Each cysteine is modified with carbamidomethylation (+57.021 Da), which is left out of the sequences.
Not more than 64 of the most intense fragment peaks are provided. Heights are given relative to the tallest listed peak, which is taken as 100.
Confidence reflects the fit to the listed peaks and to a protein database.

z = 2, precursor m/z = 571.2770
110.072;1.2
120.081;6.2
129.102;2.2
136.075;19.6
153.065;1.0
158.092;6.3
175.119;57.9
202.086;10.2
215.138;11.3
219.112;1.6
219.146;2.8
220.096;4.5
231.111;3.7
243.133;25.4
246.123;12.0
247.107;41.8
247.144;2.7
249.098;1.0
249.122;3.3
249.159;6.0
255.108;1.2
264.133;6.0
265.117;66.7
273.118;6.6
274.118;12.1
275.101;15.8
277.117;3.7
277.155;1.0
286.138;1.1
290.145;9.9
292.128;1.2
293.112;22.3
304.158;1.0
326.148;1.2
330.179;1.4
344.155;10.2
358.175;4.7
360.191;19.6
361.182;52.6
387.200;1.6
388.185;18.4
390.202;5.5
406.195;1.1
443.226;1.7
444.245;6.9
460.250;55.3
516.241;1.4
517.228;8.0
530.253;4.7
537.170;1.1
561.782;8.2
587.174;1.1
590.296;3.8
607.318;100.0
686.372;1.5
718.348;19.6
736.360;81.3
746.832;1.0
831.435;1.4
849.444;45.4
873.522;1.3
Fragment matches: 120.08 immonium F; 136.08 immonium Y; 158.09 y1-NH3; 175.12 y1; 215.14 internal-IE-CO; 219.15 internal-FV-CO; 243.13 internal-IE; 247.14 internal-FV; 249.12 internal-EF-CO; 249.16 internal-YI-CO; 265.12 a2; 273.12 y2-NH3; 275.10 b2-H2O; 277.12 internal-EF; 277.16 internal-YI; 286.14 internal-VAD; 290.15 y2; 293.11 b2; 344.16 y3-NH3; 361.18 y3; 388.19 b3-H2O; 390.20 internal-IEF; 406.20 b3; 443.23 y4-NH3; 460.25 y4; 517.23 b4-H2O; 590.30 y5-NH3; 607.32 y5; 718.35 y6-H2O; 736.36 y6; 831.44 y7-H2O; 849.44 y7
Likeliest peptide: Q(deam)YIEFVADR
Certainty: firm
Calculated monoisotopic mass: 1140.5451 Da
Precursor mass error: -5.0 ppm
Measured neutral mass: 1140.539 Da
Residues whose order the peaks leave open: Q1-Y2

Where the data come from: Material from Homo sapiens was analysed. Digested with trypsin. Which fragmentation method? HCD.